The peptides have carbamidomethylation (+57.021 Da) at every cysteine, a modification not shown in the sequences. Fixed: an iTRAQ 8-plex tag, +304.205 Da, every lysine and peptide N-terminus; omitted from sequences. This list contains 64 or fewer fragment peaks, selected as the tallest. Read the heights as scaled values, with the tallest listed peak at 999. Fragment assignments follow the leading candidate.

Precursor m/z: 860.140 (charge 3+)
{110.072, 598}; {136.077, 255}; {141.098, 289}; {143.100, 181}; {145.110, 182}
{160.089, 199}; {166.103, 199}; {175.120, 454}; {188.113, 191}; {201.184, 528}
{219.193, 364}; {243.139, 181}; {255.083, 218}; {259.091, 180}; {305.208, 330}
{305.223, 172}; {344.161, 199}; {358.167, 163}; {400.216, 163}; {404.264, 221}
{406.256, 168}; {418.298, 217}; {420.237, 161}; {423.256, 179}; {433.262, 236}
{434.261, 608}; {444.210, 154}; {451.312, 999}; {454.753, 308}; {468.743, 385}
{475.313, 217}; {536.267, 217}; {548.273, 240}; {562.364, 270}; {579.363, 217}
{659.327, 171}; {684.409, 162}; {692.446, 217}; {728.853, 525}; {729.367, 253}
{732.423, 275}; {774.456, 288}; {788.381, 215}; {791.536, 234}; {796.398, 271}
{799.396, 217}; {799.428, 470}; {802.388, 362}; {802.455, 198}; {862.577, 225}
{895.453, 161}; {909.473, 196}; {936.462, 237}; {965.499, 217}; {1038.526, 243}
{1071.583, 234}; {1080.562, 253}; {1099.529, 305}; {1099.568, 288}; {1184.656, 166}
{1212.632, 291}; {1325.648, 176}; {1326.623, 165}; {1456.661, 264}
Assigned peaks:
y1 451.312
y4 791.536
y5 862.577
b1 434.261
b3 684.409
b4 799.428
b4(2+) 400.216
b5(2+) 468.743
b6 1099.529
b7 1212.632
b9(2+) 728.853
b10(2+) 802.388
a1 406.256
immonium H 110.072
immonium Y 136.077
Putative peptide: EIHDHYIEDFIAVLQK
Probability correct: 99%
PTMs: only the fixed ones; Formula: C105[13C]14H184N28[15N]2O33; Theoretical neutral mass: 2577.4052 Da; Cleavages seen: 11 of 15; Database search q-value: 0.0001

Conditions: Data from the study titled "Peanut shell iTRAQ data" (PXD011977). The biological material was derived from Arachis hypogaea. The sample: run type: fraction series; material: shell; extract: high-pH reversed-phase peptide fraction; itraq channels: mixed treatment conditions. The digesting enzyme was trypsin. Analysis was carried out on TripleTOF 5600.